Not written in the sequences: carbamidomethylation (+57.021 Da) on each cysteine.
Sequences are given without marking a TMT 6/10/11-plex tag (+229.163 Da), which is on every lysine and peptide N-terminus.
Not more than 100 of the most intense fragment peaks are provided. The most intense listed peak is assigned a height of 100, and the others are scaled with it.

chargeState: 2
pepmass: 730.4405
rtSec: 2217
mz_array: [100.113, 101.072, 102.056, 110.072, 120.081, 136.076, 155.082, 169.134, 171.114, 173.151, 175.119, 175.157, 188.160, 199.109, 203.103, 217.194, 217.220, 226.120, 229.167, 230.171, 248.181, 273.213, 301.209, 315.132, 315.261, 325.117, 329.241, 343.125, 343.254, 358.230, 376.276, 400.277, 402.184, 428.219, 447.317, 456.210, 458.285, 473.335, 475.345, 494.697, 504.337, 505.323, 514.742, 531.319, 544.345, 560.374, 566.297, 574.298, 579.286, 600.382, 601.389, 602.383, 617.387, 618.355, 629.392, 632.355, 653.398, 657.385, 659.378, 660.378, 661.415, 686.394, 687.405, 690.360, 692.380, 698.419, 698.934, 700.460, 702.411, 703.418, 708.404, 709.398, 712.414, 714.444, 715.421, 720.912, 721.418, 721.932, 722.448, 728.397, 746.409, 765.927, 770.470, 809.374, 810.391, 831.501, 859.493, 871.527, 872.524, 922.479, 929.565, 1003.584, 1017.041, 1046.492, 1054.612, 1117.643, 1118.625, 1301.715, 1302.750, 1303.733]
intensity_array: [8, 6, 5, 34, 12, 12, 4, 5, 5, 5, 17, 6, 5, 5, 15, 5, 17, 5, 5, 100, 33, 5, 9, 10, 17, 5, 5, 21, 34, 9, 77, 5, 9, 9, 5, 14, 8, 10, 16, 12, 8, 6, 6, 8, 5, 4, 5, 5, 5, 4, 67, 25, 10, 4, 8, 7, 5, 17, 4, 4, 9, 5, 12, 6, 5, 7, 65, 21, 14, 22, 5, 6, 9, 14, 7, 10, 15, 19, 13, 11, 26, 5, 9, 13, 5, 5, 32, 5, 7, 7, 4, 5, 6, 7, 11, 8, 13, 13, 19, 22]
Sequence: LGMSQIPQK 99%
Modifications: only the fixed ones | Elemental formula: C59[13C]8H116N14[15N]2O17S | Theoretical neutral mass: 1458.8634 Da | Precursor mass error: +2.1 ppm | Share of listed intensity explained: 33% | Cleavages seen: 8 of 8 | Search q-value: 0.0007 | Protein: Utrophin (Utrn, G3V7L1) | Position in protein: 642-650 | Taxon: Rattus norvegicus | Measured neutral mass: 1458.866 Da | Order not shown by the fragments: none
Fragment annotation: y1+ (376.276), y2+ (504.337), y3+ (601.389), y6+ (929.565), b1+ (343.254), b2+ (400.277), b3+ (531.319), b4+ (618.355), b5+ (746.409), b6+ (859.493), b5-H2O+ (728.397), a1+ (315.261), a6+ (831.501), p-NH3++ (721.932), Q immonium (101.072), tag ion (230.171)

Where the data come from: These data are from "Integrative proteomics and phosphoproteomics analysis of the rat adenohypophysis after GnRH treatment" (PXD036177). Sample from Rattus norvegicus. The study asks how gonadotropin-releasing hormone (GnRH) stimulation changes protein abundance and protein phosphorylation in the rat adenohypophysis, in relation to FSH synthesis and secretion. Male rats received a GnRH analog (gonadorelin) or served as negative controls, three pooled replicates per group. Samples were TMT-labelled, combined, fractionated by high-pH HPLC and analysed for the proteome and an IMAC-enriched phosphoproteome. Sample conditions: material: adenohypophysis; multiplexed conditions: negative control and GnRH (gonadorelin) treated. Peptides were generated by digestion with trypsin. The spectra come from Q Exactive HF, and fragmentation was by HCD.